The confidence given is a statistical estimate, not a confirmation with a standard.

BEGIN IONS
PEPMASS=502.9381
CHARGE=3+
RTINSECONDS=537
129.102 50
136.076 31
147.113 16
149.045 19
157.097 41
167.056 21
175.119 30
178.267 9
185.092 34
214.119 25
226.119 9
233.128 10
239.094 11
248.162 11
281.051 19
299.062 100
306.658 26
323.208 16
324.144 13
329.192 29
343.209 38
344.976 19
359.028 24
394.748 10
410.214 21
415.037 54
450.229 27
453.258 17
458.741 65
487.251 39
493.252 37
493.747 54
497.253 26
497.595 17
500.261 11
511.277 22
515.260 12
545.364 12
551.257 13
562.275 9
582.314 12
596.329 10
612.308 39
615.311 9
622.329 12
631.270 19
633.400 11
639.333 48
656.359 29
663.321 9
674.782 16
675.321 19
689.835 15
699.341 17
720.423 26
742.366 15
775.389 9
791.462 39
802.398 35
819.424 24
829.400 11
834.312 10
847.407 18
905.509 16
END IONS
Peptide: AANKTPPKSPGDPAR - very likely, 90%
Mods: none
Theoretical neutral mass: 1505.7950 Da
Mass error: -1.7 ppm
Share of listed intensity explained: 15%
Cleavages seen: 6 of 14
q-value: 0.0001
Protein match: Tubulin polymerization-promoting protein (Tppp, Q7TQD2)
Neutral mass: 1505.792 Da
Order not fixed by the main ion series: A1-T5, P6-K8, G11-D12, P13-A14
Explained peaks: {"175.12": "y1", "343.21": "y3", "515.26": "y5", "612.31": "y6", "306.66": "y6++", "699.34": "y7", "511.28": "y10++", "497.25": "y5-H2O", "622.33": "b13-H2O++"}

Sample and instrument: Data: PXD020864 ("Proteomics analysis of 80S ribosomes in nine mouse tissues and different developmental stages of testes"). The sample was taken from Mus musculus. Sample conditions: material: brain; time: adult; extract: 80S ribosome (monosome) proteins. The digesting enzyme was trypsin. Instrument used: Orbitrap Fusion Lumos. Fragmentation used: HCD.